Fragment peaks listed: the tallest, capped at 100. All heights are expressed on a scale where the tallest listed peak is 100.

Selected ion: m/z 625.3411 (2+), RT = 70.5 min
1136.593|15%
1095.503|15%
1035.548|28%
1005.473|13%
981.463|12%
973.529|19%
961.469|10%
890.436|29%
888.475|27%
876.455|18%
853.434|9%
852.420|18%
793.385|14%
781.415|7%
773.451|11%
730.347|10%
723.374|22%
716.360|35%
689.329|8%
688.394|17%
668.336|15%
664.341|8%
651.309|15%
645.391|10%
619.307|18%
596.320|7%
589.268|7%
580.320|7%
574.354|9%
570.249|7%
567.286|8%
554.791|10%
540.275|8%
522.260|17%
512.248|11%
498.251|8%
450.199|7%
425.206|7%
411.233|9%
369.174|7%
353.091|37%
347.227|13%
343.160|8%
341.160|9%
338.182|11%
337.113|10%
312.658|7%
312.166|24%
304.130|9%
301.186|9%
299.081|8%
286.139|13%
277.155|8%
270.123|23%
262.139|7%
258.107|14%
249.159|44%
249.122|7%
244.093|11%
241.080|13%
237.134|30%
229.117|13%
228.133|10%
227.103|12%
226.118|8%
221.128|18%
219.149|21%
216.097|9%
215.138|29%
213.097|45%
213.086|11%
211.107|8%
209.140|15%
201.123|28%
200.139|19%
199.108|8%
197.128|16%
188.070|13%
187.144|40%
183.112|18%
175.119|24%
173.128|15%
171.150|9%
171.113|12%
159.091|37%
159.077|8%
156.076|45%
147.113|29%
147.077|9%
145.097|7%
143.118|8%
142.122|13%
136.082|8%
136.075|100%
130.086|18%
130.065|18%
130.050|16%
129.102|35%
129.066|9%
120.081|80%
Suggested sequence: ITFDQANLTVK
Confidence: 99%
Mods: none
Chemical formula: C56H92N14O18
Error: -3.0 ppm
Explained intensity: 21%
Bond coverage: 8 of 10
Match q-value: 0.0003
From protein: Galectin-1 (LGALS1, P09382)
Protein's organism: Homo sapiens
Neutral mass: 1248.668 Da
Specificity: one end was not made by the enzyme
Stretches of unproven order: N7-L8, T9-V10
Peak labels: 147.113 = y1+ +K, 347.227 = y3+ +TV, 574.354 = y5+ +NL, 645.391 = y6+ +A, 773.451 = y7+ +Q, 888.475 = y8+ +D, 1035.548 = y9+ +F, 1136.593 = y10+ +T, 215.138 = b2+ +IT, 129.102 = y1-H2O+, 130.086 = y1-NH3+, 197.128 = b2-H2O+, 187.144 = a2+, 120.081 = Imm-F

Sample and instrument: Species: Homo sapiens. Kinome profiling of an immortalized human Schwann cell line (02.3 2lambda) comparing a control line with three NF2 knockout clones generated by CRISPR-Cas9, to find kinases altered by NF2 loss in schwannoma models. Kinases were enriched by multiplexed inhibitor beads and measured by LC-MS/MS. Sample conditions: strain: hTERT ipn02.3 2lambda Schwann cell line; material: cultured Schwann cells; genotype: NF2 knockout; clone: NF2 knockout clone 3; medium: DMEM with 10% fetal bovine serum; extract: multiplexed kinase inhibitor bead (MIB) enrichment. Digestion of the proteins employed trypsin. Setup: Q Exactive HF, HCD.